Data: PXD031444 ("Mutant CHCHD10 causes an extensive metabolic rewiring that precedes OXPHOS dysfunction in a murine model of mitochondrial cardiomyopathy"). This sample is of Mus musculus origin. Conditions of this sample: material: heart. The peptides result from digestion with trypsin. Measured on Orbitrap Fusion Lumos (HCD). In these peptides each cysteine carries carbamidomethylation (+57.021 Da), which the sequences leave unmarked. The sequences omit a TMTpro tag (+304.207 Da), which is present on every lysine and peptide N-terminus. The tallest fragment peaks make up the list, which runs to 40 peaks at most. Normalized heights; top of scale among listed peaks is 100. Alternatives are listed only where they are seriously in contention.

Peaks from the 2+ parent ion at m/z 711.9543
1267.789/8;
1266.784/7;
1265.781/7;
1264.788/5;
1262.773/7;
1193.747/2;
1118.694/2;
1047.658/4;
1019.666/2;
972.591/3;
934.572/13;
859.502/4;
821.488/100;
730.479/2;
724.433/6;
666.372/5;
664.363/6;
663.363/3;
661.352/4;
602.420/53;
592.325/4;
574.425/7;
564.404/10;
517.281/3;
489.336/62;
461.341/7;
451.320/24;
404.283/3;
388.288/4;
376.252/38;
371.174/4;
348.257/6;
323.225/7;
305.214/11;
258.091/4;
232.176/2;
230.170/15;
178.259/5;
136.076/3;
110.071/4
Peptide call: AILPCIK
Estimated confidence: weak, 50%
Other candidates: AIIPCIK - weak, 50%
The sequence fits with Ile and with Leu.
Measured neutral mass: 1421.894 Da
Peak identities for the leading candidate:
1267.789/8 n/a;
1266.784/7 n/a;
1265.781/7 n/a;
1264.788/5 n/a;
1262.773/7 n/a;
1193.747/2 n/a;
1118.694/2 n/a;
1047.658/4 y6+;
1019.666/2 n/a;
972.591/3 b6+;
934.572/13 y5+;
859.502/4 b5+;
821.488/100 y4+;
730.479/2 n/a;
724.433/6 y3+;
666.372/5 n/a;
664.363/6 n/a;
663.363/3 n/a;
661.352/4 n/a;
602.420/53 b3+;
592.325/4 n/a;
574.425/7 a3+;
564.404/10 y2+;
517.281/3 n/a;
489.336/62 b2+;
461.341/7 a2+;
451.320/24 y1+;
404.283/3 n/a;
388.288/4 n/a;
376.252/38 b1+;
371.174/4 internal-LPC;
348.257/6 a1+;
323.225/7 n/a;
305.214/11 tag ion;
258.091/4 internal-PC;
232.176/2 n/a;
230.170/15 n/a;
178.259/5 n/a;
136.076/3 n/a;
110.071/4 n/a